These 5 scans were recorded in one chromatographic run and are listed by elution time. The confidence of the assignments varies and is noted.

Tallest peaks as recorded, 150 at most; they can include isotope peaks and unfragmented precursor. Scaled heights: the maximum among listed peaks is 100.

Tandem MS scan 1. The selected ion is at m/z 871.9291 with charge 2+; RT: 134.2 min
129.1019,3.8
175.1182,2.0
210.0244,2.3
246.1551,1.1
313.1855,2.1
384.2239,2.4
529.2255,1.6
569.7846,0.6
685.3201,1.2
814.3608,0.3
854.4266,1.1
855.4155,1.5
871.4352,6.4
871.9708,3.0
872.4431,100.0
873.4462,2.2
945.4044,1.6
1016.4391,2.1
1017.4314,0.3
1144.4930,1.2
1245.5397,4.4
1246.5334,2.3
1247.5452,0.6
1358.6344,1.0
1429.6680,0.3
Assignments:
175.1182  y1
313.1855  b3
384.2239  b4
529.2255  y4
685.3201  y6
814.3608  y7
945.4044  y8
1016.4391  y9
1144.4930  y10
1245.5397  y11
1246.5334  y11 13C
1247.5452  y11 13C2
1358.6344  y12
1429.6680  y13
Proposed peptide: LAQALTQAMEGVGHC(cam)R via the M+1 peak (99%)

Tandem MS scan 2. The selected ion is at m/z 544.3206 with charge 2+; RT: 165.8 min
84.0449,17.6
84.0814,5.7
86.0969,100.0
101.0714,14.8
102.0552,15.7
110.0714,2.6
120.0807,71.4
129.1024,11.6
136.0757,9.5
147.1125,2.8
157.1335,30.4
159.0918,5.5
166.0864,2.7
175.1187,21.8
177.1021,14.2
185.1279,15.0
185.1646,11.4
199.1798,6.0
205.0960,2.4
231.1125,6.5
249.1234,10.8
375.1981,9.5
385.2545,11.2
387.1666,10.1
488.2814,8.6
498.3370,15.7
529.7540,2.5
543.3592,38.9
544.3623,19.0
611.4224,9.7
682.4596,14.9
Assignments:
84.0449  E-H2O immonium
86.0969  L/I immonium
101.0714  Q immonium
102.0552  a1
120.0807  F immonium
157.1335  AI-CO internal
175.1187  y1
185.1279  AI internal
249.1234  a2
385.2545  y3
387.1666  b3-H2O
498.3370  y4
611.4224  y5
682.4596  y6
Proposed peptide: EFQAILPLR via the M+1 peak (99%)

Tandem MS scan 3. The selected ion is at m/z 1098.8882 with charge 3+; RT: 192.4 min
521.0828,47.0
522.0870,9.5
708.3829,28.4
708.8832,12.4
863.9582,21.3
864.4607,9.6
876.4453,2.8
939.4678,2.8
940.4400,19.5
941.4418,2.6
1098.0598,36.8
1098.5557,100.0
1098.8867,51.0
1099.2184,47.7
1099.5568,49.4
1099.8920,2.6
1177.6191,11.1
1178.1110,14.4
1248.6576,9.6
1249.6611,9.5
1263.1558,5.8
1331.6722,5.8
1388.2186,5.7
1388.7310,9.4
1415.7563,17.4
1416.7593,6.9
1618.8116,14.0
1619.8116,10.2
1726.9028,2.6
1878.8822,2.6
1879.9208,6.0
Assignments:
708.3829  y13(2+)
708.8832  y13(2+) 13C
863.9582  y16(2+)
864.4607  y16(2+) 13C
876.4453  y8
940.4400  b8
941.4418  b8 13C
1098.5557  parent(3+)
1098.8867  parent(3+) 13C
1099.2184  parent(3+) 13C2
1099.5568  parent(3+) 13C3
1177.6191  y21(2+)
1178.1110  y21(2+) 13C
1415.7563  y13
1416.7593  y13 13C
1726.9028  y16
1878.8822  b16
Proposed peptide: SMVEWHGIPFFHVPVDPKDKAPAFAEVSR via the M+1 peak (60%)

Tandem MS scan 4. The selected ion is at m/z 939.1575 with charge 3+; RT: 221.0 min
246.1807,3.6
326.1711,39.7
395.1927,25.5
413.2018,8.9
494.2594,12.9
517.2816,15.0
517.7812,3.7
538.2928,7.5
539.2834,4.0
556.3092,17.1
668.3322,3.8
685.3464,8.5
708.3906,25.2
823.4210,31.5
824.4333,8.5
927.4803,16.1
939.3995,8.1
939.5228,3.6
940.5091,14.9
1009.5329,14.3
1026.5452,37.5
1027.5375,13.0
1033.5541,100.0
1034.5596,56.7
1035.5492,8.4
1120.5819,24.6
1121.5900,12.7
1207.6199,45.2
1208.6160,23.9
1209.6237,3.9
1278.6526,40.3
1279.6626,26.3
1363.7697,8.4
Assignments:
246.1807  y2
326.1711  EVP internal
413.2018  PVES internal
517.2816  y9(2+)
517.7812  y9(2+) 13C
538.2928  y4
539.2834  b5-NH3
556.3092  b5
668.3322  b6-NH3
685.3464  b6
708.3906  y6
823.4210  y7
927.4803  b8
1009.5329  y19(2+)
1026.5452  b9
1033.5541  y9
1034.5596  y9 13C
1120.5819  y10
1121.5900  y10 13C
1207.6199  y11
1208.6160  y11 13C
1209.6237  y11 13C2
1278.6526  y12
1279.6626  y12 13C
Proposed peptide: SLQNLELEVPVESVASSPLN(deam)GLYEVK (99%)

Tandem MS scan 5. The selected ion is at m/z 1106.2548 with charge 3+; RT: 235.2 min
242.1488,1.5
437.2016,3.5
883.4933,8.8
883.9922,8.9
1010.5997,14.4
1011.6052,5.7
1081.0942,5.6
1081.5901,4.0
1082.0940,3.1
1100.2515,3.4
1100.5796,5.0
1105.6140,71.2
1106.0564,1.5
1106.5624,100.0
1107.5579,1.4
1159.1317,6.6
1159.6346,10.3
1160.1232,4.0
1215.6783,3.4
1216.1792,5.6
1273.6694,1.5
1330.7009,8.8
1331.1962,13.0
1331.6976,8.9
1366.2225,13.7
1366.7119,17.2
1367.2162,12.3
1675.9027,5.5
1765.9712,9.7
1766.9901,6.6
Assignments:
242.1488  b2
883.4933  y17(2+)
883.9922  y17(2+) 13C
1010.5997  y10
1011.6052  y10 13C
1081.0942  y20(2+)
1081.5901  y20(2+) 13C
1082.0940  y20(2+) 13C2
1100.2515  parent-NH3(3+)
1100.5796  parent-NH3(3+) 13C
1159.1317  y22(2+)
1159.6346  y22(2+) 13C
1215.6783  y23(2+)
1216.1792  y23(2+) 13C
1330.7009  y25(2+)
1331.1962  y25(2+) 13C
1331.6976  y25(2+) 13C2
1366.2225  y26(2+)
1765.9712  y17
Proposed peptide: QLETLAN(deam)DIGVTFFPSDISQKPVAIAEAAIR via the M+1 peak (90%)

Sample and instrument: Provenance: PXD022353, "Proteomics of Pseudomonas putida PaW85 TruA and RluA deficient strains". Sample source (organism): Pseudomonas putida KT2440. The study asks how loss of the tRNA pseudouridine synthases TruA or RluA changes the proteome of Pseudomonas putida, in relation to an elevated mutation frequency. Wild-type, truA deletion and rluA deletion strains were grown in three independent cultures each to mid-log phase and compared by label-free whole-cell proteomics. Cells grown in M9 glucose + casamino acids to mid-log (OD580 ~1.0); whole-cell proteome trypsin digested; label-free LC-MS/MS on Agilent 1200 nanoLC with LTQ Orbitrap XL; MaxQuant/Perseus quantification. Sample details: strain: PaW85 (KT2440 isogenic); material: whole cells; genotype: rluA deletion; medium: M9 glucose + casamino acids; time: mid-log phase. Digestion: trypsin. MS instrument: LTQ Orbitrap XL.